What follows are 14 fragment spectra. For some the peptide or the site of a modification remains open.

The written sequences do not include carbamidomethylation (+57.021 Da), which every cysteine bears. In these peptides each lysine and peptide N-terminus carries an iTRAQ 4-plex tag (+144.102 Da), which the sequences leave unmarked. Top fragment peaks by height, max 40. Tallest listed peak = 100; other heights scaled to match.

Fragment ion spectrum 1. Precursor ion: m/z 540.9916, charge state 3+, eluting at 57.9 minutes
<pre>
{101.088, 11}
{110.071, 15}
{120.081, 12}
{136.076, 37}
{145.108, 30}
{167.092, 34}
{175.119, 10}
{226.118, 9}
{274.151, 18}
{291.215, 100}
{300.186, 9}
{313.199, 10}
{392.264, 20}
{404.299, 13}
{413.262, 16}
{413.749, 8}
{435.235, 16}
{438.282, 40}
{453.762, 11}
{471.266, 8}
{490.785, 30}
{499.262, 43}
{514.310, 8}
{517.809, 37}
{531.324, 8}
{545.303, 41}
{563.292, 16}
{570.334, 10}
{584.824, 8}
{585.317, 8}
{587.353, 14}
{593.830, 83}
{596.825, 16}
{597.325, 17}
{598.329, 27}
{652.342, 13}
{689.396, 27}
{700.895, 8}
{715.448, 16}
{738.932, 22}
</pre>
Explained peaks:
291.215	y1
715.448	y5
517.809	y7(2+)
689.396	y10(2+)
587.353	b4
453.762	b6(2+)
136.076	imm(Y)
145.108	tag ion
Best match: VTLEYRPVIDK [about even, 45%]
Precursor neutral mass: 1619.953 Da

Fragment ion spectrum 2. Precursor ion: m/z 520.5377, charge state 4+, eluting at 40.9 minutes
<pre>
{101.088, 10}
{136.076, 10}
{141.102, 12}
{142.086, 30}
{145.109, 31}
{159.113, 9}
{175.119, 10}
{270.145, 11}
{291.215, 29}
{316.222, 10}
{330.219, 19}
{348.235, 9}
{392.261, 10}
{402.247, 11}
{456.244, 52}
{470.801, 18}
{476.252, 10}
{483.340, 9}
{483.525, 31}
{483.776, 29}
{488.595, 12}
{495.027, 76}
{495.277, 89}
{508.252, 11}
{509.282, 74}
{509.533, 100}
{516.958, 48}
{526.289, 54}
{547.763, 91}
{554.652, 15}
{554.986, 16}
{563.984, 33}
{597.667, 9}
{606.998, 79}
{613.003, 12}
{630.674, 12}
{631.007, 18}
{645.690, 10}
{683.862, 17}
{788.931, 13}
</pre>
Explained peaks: no assignments
Best match: unassigned
Precursor neutral mass: 2078.122 Da

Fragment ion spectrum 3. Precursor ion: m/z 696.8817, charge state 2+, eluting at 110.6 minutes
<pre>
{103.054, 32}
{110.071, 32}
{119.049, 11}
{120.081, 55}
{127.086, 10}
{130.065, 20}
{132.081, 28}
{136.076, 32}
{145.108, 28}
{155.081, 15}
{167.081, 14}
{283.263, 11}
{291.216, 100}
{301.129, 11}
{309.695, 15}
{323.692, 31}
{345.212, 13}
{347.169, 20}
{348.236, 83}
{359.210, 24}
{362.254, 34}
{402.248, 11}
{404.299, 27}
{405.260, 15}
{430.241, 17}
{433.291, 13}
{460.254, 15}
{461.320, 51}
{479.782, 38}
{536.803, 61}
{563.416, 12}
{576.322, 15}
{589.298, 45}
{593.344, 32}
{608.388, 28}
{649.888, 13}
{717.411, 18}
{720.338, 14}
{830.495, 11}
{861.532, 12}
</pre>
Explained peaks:
291.216	y1
348.236	y2
593.344	y5
359.210	b2
430.241	b3
576.322	y5-NH3
402.248	a3
145.108	tag ion
Best match: DVAAEAVTGSGK [about even, 50%]
Precursor neutral mass: 1391.749 Da

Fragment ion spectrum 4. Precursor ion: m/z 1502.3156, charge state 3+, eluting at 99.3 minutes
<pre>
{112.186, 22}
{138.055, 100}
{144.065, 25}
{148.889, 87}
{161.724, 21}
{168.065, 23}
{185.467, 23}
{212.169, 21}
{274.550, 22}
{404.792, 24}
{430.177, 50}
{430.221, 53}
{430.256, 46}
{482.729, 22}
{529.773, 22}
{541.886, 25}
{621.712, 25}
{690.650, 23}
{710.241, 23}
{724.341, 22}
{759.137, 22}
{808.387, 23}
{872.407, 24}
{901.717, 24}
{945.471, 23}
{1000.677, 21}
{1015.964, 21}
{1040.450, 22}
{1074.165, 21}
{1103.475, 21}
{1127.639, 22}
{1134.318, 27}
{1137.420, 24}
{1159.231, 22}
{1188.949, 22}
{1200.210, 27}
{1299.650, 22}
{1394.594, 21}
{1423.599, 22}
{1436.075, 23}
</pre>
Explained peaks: no assignments
Best match: unidentified
Precursor neutral mass: 4503.925 Da

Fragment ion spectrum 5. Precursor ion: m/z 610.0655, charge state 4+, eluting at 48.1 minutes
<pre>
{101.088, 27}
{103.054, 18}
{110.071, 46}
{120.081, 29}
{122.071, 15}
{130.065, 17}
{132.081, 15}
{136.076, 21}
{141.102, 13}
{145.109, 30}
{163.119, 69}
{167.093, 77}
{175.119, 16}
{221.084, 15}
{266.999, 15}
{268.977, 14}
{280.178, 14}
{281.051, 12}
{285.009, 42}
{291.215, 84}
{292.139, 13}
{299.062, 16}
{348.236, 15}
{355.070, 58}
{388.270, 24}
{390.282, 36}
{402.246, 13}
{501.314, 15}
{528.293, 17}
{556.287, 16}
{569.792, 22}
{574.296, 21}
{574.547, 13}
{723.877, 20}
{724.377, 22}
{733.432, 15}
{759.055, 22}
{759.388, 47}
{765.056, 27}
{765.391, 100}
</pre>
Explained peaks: no assignments
Best match: none found
Precursor neutral mass: 2436.233 Da

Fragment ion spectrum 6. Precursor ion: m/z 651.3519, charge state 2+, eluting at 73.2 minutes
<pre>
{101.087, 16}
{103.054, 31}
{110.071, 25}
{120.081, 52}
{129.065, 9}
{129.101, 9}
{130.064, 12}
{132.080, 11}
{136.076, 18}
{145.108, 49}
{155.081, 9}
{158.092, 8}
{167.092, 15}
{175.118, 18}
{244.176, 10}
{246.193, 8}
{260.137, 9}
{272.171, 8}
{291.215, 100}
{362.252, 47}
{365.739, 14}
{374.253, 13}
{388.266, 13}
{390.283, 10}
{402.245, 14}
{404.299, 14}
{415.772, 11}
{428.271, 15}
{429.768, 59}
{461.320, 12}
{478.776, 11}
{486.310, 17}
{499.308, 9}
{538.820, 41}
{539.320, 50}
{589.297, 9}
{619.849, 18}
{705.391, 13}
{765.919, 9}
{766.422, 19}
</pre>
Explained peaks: no assignments
Best match: not identified
Precursor neutral mass: 1300.689 Da

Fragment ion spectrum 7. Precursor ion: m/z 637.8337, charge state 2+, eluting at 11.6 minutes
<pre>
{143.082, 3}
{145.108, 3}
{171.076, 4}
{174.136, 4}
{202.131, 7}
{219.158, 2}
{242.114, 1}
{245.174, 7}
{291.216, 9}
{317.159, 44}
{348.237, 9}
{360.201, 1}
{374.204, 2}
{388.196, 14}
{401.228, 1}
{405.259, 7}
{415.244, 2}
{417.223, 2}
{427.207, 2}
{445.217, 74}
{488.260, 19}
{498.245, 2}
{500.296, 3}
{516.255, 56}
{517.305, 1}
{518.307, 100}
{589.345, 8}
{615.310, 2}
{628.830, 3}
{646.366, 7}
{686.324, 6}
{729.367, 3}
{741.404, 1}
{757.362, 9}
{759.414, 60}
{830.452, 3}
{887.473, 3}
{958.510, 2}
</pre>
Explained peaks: no assignments
Best match: no peptide assigned
Precursor neutral mass: 1273.653 Da

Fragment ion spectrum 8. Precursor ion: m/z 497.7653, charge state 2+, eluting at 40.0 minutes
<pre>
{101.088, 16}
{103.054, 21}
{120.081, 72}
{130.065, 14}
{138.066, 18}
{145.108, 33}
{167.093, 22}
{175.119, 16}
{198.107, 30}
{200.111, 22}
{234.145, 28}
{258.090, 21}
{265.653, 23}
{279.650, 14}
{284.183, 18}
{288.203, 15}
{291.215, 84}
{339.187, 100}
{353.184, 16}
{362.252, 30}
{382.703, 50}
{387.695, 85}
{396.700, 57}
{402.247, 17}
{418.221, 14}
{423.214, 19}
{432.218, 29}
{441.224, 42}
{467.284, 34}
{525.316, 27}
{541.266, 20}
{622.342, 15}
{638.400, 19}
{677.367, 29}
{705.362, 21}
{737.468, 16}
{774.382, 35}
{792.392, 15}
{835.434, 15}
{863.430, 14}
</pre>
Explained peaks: no assignments
Best match: unidentified
Precursor neutral mass: 993.516 Da

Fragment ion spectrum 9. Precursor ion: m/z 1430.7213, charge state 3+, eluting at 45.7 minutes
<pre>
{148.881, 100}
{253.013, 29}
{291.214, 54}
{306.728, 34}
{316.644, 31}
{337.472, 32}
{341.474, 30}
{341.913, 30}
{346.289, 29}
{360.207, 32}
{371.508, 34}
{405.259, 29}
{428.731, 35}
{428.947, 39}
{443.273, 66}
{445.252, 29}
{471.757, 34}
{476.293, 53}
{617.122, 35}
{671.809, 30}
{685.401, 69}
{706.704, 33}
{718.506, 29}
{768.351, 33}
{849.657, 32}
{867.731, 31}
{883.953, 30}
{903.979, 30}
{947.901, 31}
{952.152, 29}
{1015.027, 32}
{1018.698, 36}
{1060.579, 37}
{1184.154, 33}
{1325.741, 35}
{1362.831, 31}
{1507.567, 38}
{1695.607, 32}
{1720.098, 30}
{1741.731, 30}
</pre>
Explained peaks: no assignments
Best match: unassigned
Precursor neutral mass: 4289.142 Da

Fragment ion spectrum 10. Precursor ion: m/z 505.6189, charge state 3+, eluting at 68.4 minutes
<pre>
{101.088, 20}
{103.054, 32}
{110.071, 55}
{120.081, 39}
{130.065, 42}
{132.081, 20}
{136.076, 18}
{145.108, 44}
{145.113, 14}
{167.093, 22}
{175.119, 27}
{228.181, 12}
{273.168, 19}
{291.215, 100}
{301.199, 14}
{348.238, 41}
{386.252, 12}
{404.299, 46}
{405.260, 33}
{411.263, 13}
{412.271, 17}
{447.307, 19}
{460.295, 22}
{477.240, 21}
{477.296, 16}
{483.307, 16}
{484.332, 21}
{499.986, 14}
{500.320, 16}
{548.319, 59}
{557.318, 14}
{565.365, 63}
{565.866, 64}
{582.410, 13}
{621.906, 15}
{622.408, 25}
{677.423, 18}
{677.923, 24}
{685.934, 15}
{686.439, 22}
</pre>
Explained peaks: no assignments
Best match: not identified
Precursor neutral mass: 1513.835 Da

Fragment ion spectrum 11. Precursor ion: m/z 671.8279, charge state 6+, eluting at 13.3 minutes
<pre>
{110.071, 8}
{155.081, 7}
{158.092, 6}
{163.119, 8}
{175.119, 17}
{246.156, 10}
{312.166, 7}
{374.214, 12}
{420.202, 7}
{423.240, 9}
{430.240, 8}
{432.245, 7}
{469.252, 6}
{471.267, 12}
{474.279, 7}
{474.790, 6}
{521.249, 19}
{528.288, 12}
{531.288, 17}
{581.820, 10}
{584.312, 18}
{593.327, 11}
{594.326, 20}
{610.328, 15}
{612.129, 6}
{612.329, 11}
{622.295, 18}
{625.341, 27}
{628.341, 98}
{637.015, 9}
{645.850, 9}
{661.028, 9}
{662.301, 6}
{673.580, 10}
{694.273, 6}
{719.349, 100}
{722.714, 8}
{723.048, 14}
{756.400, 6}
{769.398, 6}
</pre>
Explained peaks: no assignments
Best match: unknown
Precursor neutral mass: 4024.924 Da

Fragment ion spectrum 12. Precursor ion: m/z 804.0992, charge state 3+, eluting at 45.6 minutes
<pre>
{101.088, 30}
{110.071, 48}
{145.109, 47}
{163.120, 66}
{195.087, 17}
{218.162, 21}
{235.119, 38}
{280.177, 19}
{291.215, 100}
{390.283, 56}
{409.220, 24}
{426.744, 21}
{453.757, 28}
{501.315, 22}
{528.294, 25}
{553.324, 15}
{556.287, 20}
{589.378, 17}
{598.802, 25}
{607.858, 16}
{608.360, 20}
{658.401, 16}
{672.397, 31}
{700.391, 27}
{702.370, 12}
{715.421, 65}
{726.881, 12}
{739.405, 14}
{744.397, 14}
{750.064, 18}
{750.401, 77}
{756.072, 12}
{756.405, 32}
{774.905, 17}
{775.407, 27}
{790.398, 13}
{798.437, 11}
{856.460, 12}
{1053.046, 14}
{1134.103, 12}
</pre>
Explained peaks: no assignments
Best match: no reliable match
Precursor neutral mass: 2409.276 Da

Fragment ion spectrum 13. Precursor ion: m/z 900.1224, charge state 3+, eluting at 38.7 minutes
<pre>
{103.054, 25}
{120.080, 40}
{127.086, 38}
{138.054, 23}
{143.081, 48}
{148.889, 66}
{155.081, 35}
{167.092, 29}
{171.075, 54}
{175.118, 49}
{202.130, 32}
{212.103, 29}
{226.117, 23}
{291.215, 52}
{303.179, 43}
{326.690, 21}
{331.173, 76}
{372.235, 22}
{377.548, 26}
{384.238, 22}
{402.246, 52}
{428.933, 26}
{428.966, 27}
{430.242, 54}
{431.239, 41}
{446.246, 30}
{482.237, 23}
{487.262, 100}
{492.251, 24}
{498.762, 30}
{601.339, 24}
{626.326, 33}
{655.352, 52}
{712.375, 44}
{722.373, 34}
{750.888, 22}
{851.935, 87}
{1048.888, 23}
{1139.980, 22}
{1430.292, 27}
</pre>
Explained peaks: no assignments
Best match: no confident match
Precursor neutral mass: 2697.345 Da

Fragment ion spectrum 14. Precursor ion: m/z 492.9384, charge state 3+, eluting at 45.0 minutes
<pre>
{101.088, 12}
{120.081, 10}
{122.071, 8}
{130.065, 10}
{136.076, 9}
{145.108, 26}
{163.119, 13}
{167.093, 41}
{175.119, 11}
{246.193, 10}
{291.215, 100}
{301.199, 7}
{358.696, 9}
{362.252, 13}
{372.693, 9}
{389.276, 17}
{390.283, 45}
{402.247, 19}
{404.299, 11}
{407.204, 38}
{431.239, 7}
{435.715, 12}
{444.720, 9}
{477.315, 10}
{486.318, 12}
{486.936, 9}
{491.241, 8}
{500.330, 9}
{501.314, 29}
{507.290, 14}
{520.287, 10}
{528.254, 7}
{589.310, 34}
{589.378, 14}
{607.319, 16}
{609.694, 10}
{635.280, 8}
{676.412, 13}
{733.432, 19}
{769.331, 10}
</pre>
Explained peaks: no assignments
Best match: unidentified
Precursor neutral mass: 1475.793 Da

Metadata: The biological material was derived from Homo sapiens. Sample conditions: material: brain vessel tissue; groups in itraq mix: control and three intracranial aneurysm subgroups (pooled). The proteins had been digested by trypsin. Acquisition details: instrument LTQ Orbitrap, fragmentation HCD.